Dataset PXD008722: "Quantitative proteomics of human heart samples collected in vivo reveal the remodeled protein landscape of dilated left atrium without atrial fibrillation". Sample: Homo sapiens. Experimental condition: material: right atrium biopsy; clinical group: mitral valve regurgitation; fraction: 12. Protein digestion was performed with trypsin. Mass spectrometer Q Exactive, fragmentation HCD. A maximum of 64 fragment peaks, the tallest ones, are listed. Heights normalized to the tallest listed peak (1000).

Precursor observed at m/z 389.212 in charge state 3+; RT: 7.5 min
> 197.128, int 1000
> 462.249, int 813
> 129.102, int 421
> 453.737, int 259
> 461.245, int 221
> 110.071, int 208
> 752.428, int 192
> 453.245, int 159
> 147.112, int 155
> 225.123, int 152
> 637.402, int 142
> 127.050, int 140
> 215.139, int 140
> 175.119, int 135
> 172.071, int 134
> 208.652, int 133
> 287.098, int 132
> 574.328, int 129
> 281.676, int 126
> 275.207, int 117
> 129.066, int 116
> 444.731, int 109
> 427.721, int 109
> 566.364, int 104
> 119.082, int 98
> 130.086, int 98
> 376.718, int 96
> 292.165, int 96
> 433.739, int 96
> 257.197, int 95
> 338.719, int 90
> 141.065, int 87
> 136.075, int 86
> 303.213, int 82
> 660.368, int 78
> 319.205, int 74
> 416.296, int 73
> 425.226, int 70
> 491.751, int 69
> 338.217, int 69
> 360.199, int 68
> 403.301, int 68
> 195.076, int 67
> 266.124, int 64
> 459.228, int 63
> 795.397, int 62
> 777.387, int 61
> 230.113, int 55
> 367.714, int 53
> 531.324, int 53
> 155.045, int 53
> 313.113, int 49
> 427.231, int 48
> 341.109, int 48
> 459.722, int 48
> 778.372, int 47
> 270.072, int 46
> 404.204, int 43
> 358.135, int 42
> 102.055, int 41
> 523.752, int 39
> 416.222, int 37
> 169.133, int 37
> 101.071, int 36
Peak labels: 147.112 y1, 275.207 y2, 403.301 y3, 566.364 y4, 637.402 y5, 319.205 y5++, 752.428 y6, 376.718 y6++, 433.739 y7++, 462.249 y8++, 129.102 y1-H2O, 130.086 y1-NH3, 257.197 y2-H2O, 367.714 y6-H2O++, 425.226 y7-NH3++, 453.245 y8-H2O++, 453.737 y8-NH3++, 225.123 b2-H2O, 102.055 a1, 215.139 a2, 287.098 int(GND), 358.135 int(GNDA), 136.075 Imm-Y
Candidate peptides: {"ELGNDAYKKK": 0.99}
Elemental formula: C51H84N14O17
Explained intensity: 45%
Protein's organism: Homo sapiens
Measured neutral mass: 1164.614 Da
Residues the ladder does not order: E1-L2